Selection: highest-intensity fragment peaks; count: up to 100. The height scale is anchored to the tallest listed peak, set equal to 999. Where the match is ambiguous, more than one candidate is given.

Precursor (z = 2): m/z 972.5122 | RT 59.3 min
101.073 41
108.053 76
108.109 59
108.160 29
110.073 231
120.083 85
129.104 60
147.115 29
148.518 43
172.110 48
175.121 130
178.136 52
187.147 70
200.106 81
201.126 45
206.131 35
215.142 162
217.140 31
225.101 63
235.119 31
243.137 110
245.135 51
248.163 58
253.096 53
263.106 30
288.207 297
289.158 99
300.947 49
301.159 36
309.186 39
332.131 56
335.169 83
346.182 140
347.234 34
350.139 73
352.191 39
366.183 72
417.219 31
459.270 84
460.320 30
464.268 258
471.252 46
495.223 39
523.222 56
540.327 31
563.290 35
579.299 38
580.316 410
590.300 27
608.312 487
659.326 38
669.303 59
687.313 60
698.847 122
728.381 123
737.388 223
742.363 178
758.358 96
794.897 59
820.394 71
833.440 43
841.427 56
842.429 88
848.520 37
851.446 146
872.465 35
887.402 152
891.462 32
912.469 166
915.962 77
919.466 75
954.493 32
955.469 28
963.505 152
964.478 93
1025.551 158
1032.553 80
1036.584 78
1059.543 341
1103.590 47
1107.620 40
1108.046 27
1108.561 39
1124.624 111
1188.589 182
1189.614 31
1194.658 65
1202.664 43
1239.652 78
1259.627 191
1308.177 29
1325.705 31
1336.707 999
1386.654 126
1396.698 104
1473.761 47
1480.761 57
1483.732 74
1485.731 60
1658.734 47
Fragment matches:
1336.707: y12+
608.312: b5+
580.316: a5+
464.268: y4+
110.073: imm. H
737.388: y13++
742.363: y6+
912.469: y8+
215.142: a2+
1025.551: y9+
963.505: prec-H2O++
851.446: y15++
175.121: y1+
728.381: y13-H2O++
1124.624: y10+
243.137: b2+
120.083: imm. F
1032.553: b9+
1239.652: y11+
915.962: y16++
919.466: b8+
350.139: internal YDA
366.183: internal LDH
820.394: b7+
225.101: internal DH-CO
794.897: y14++
1480.761: b13+
841.427: y7+
253.096: internal DH
1473.761: y13+
1103.590: b10+
471.252: b4+
1202.664: b11+
495.223: internal ELDH
579.299: y5+
590.300: b5-H2O+
Proposed sequence: LELDHPDVIAVYDAFAR
Assignment confidence: near certain
Formula: C89H134N22O27 | Precursor mass error: +15.9 ppm | Share of listed intensity explained: 54% | Cleavages seen: 14 of 16 | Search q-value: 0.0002 | Protein match: GNAT family N-acetyltransferase (RAK27_10150, A0AAW9JU23) | Residues: 171-187 | Species: Carnobacterium maltaromaticum

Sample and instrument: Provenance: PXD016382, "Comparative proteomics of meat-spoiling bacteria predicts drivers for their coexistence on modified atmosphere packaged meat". Sample details: material: bacterial cells; medium: meat simulation medium; time: exponential growth phase. Enzyme used for proteolysis: trypsin. Precursors were fragmented using HCD; instrument: Q Exactive HF-X.